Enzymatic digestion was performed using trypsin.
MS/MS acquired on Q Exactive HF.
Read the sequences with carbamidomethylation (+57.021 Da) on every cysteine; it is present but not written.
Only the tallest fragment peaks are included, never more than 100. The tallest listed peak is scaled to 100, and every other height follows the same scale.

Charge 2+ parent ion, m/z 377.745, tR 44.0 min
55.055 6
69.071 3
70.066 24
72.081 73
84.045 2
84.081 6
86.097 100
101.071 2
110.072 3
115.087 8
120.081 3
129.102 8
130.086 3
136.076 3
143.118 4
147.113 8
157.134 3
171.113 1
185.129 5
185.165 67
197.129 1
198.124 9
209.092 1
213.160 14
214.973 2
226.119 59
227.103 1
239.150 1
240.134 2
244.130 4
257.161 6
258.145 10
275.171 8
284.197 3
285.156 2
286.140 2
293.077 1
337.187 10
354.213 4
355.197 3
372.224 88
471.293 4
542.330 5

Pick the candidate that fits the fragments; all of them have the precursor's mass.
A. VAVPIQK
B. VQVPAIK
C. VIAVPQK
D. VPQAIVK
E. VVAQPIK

Option C.

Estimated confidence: very high, 99%
Peak labels: immonium P 70.066; immonium V 72.081; immonium Q-NH3 84.045; immonium K-NH3 84.081; immonium L/I 86.097; immonium Q 101.071; y_1-H2O 129.102; y_1-NH3 130.086; internal AV-CO 143.118; y_1 147.113; internal IA-CO 157.134; internal AV 171.113; internal IA 185.129; a_2 185.165; internal VP 197.129; internal PQ-CO 198.124; b_2 213.160; internal PQ 226.119; y_2-H2O 257.161; y_2-NH3 258.145; y_2 275.171; b_3 284.197; y_3-H2O 354.213; y_3-NH3 355.197; y_3 372.224; y_4 471.293; y_5 542.330